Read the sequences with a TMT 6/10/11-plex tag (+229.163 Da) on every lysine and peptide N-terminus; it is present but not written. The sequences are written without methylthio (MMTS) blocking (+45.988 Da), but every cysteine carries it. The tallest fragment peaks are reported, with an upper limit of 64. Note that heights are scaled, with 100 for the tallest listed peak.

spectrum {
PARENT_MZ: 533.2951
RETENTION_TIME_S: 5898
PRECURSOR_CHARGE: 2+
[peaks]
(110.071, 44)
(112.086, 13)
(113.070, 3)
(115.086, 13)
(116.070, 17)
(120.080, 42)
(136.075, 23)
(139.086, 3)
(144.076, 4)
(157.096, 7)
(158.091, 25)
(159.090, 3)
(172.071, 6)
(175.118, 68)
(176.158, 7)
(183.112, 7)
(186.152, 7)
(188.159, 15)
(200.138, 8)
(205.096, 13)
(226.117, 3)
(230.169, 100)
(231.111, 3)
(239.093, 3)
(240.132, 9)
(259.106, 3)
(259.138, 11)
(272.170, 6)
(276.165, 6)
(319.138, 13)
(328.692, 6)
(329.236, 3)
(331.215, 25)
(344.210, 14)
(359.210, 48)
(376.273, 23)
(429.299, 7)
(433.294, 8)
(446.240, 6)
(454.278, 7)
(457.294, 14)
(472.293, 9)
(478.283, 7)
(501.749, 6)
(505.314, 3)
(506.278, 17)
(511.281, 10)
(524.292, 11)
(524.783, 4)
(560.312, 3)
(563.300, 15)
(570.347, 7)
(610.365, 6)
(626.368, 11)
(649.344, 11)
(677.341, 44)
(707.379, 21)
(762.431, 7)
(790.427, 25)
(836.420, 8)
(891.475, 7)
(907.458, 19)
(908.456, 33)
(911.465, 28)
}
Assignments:
R-NH3 immonium	112.086
F immonium	120.080
y1-NH3	158.091
y1	175.118
whole tag	230.169
y2-NH3	259.138
y2	276.165
internal FGN	319.138
a1	331.215
b1	359.210
a2	478.283
b2	506.278
p-H2O^2	524.292
p-NH3^2	524.783
y5	560.312
b3	563.300
a4	649.344
b4	677.341
y6	707.379
a5	762.431
b5	790.427
b6	891.475
Candidates, best first:
1. EFGNLTR [95%]
Modifications: only the fixed ones | Molecular formula: C44[13C]4H77N12[15N]O14 | Calculated mass: 1064.5817 Da | Matched intensity: 54% | Bond coverage: 6 of 6 | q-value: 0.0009

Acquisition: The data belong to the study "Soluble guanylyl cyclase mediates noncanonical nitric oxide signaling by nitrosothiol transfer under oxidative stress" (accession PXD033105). The study covers Mus musculus and Rattus norvegicus. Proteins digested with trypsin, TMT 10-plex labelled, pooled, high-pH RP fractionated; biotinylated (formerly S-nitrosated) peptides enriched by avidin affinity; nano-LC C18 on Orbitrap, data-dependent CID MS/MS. Protein digestion was performed with trypsin. For these measurements the instrument was Q Exactive HF.